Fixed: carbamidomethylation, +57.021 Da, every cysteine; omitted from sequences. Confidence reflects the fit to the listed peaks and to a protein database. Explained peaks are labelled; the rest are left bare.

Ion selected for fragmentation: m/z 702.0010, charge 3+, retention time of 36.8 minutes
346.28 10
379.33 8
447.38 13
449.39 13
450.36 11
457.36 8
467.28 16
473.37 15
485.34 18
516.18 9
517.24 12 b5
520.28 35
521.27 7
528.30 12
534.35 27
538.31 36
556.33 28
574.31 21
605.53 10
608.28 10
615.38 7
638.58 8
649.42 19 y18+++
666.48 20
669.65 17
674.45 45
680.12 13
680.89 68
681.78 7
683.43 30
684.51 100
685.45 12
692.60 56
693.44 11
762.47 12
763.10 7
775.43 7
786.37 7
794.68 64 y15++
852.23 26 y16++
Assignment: SADKDPMLLSGTHVM[+15.9949]EGSGR [40%]; SADKDPM[+15.9949]LLSGTHVMEGSGR [20%]; none of these [40%]
The peaks do not settle the modification site.
Observed mass: 2102.981 Da

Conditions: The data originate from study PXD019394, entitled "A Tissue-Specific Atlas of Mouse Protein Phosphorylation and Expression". The sample was taken from Mus musculus. Conditions of this sample: run type: fraction series; material: brain; extract: whole proteome, in-gel tryptic digest; fraction: 4. Digest: trypsin. Fragmentation by CID; spectra measured on LTQ Orbitrap. Fragment tolerance: 0.5 m/z.